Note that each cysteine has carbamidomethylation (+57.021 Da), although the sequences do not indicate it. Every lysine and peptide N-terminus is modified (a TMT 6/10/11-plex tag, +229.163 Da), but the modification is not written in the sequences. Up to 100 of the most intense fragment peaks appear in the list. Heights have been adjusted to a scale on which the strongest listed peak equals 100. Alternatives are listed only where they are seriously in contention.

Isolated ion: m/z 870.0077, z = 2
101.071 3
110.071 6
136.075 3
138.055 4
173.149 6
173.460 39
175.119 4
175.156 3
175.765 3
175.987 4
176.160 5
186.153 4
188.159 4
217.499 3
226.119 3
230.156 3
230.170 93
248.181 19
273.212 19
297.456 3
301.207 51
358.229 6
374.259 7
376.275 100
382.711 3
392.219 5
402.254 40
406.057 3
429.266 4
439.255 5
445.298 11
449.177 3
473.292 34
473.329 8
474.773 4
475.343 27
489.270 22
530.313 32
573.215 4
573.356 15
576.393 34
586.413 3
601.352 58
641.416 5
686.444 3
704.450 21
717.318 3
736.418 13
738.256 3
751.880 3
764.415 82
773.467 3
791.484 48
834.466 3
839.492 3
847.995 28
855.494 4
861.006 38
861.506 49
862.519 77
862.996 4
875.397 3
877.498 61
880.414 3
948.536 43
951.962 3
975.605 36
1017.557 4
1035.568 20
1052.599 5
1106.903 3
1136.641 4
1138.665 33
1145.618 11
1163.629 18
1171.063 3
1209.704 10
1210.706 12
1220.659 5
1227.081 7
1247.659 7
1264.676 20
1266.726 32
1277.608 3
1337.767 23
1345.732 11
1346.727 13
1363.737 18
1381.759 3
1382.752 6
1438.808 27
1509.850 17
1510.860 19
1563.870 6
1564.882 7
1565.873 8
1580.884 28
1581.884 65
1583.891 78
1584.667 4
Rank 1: ATAGAYIASQTVK
Match confidence: high
Modified residues: only the fixed ones
Monoisotopic mass: 1738.0031 Da
Mass error: -1.3 ppm
Share of listed intensity explained: 70%
Bond coverage: 12 of 12
Protein: Proteasome subunit beta type-5 (PSMB5, P28074)
Location: 79-91
Organism: Homo sapiens
Residues whose order the peaks leave open: none
Fragment matches: 376.28 = y1, 475.34 = y2, 576.39 = y3, 704.45 = y4, 791.48 = y5, 862.52 = y6, 975.61 = y7, 1138.67 = y8, 1209.70 = y9, 1266.73 = y10, 1337.77 = y11, 1438.81 = y12, 301.21 = b1, 402.25 = b2, 473.29 = b3, 530.31 = b4, 601.35 = b5, 764.42 = b6, 877.50 = b7, 948.54 = b8, 1035.57 = b9, 1163.63 = b10, 1264.68 = b11, 1363.74 = b12, 686.44 = y4-H2O, 773.47 = y5-H2O, 1017.56 = b9-H2O, 1145.62 = b10-H2O, 1345.73 = b12-H2O, 1346.73 = b12-NH3, 273.21 = a1, 374.26 = a2, 445.30 = a3, 573.36 = a5, 736.42 = a6, 861.01 = precursor-H2O++, 101.07 = imm. Q, 136.08 = imm. Y, 230.17 = tag ion, 861.51 = precursor-H2O++ isotope, 1210.71 = y9 isotope

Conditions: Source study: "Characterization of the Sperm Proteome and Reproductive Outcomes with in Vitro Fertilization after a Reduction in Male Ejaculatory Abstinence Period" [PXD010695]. The sample material stems from Homo sapiens. The enzyme used for digestion was trypsin. Spectra were recorded on Orbitrap Fusion using HCD fragmentation.